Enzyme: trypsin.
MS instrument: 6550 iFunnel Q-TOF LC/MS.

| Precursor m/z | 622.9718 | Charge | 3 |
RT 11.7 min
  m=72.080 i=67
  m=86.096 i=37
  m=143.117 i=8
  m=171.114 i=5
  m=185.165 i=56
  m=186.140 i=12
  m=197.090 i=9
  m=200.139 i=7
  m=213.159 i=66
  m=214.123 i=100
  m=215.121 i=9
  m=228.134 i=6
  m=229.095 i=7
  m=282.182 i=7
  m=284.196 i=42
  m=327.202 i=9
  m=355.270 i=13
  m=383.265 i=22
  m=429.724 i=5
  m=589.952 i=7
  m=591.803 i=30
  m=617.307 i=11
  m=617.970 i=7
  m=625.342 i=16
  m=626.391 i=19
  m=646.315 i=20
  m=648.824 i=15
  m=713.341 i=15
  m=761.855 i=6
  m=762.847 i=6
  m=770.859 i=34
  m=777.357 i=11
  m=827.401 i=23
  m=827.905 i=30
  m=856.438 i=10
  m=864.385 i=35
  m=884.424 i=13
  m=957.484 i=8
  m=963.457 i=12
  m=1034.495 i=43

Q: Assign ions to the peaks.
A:
- 856.438: y7
- 957.484: y8 +T
- 591.803: y10++ +PQ
- 648.824: y11++ +N
- 713.341: y12++ +E
- 770.859: y13++ +D
- 827.401: y14++ +I
- 884.424: y15++ +N
- 589.952: y15+++
- 327.202: b3 +VNI
- 761.855: y13-H2O++
- 197.090: b2-NH3
- 200.139: int NI-CO
- 228.134: int NI
- 72.080: V immonium
- 86.096: L/I immonium
- 827.905: y14++ 13C

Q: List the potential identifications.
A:
  VNIDENPQTPQHYGVR - confident, 99%